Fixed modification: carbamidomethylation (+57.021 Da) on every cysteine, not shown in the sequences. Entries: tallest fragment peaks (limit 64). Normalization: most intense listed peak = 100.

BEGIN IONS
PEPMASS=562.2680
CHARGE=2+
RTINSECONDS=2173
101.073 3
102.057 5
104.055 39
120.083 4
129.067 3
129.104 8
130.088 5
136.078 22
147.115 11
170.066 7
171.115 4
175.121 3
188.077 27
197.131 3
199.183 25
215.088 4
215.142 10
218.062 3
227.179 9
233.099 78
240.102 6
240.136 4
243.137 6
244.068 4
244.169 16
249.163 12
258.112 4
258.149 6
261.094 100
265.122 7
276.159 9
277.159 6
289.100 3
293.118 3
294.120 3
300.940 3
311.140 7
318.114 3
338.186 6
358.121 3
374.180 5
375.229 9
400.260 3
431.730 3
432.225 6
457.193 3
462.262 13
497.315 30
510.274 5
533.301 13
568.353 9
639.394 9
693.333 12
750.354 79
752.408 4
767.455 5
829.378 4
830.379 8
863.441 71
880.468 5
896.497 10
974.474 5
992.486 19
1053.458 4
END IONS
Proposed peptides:
1. MEIGCASVEK (99%)
Modified residues: only the fixed ones
Mass error: +14.7 ppm
Explained intensity: 64%
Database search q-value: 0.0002
Species: Carnobacterium maltaromaticum
Order not shown by the fragments: none
Peak assignments: y1 147.115, y2 276.159, y3 375.229, y4 462.262, y5 533.301, y6 693.333, y7 750.354, y8 863.441, y8^2 432.225, y9 992.486, b2 261.094, b3 374.180, y1-H2O 129.104, y1-NH3 130.088, y2-H2O 258.149, y9-H2O 974.474, a2 233.099, int IG 171.115, int EI-CO 215.142, int GC 218.062, int EI 243.137, int GCA 289.100, imm E 102.057, imm M 104.055
Likely also present: LIEQAAPPGVK [z=2] - b2 227.179, y4 400.260, y5 497.315, y6 568.353, y7 639.394, y8 767.455, y9 896.497

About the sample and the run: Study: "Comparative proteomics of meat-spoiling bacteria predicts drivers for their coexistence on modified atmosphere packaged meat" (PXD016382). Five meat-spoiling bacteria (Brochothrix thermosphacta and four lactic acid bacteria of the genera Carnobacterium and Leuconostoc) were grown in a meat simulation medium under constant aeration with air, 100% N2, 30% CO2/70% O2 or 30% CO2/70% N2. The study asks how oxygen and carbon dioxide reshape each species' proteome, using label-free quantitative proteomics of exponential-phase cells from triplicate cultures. The sample: material: bacterial cells; medium: meat simulation medium; time: exponential growth phase. enzyme=trypsin. Fragment spectra were generated by HCD and measured on Q Exactive HF-X.